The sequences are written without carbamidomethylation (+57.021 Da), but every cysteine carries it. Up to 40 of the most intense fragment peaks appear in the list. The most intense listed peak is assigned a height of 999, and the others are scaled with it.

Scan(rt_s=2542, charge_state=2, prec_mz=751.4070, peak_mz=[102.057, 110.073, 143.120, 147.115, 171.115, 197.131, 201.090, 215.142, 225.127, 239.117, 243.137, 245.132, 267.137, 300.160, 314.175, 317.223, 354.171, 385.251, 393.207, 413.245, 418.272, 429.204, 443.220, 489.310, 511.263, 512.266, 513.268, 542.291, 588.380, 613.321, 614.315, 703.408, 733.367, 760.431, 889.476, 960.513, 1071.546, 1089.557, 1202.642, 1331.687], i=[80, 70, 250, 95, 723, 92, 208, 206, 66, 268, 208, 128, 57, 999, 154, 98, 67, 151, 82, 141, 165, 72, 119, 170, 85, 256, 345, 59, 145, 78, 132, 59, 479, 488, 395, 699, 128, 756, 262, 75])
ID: VAEIEAEGDVATGIK (90%)
Modified residues: none; Elemental formula: C64H108N16O25; Monoisotopic mass: 1500.7672 Da; Precursor error: +21.5 ppm; Protein's organism: Carnobacterium divergens; Precursor neutral mass: 1500.799 Da; Residues the ladder does not order: V1-A2, G13-I14
Peak labels: 147.115 (y1 +K), 317.223 (y3 +GI), 418.272 (y4 +T), 489.310 (y5 +A), 588.380 (y6 +V), 703.408 (y7 +D), 760.431 (y8 +G), 889.476 (y9 +E), 960.513 (y10 +A), 1089.557 (y11 +E), 1202.642 (y12 +I), 1331.687 (y13 +E), 171.115 (b2 +VA), 300.160 (b3 +E), 413.245 (b4 +I), 542.291 (b5 +E), 1071.546 (y11-H2O), 143.120 (a2), 385.251 (a4), 201.090 (int. AE), 215.142 (int. EI-CO), 225.127 (int. EI-H2O), 243.137 (int. EI), 314.175 (int. AEI), 443.220 (int. AEIE), 102.057 (E immonium)

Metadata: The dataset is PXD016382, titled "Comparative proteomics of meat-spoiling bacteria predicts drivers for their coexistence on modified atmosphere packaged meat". The sample was digested using trypsin. MS instrument: Q Exactive HF-X | fragmentation: HCD.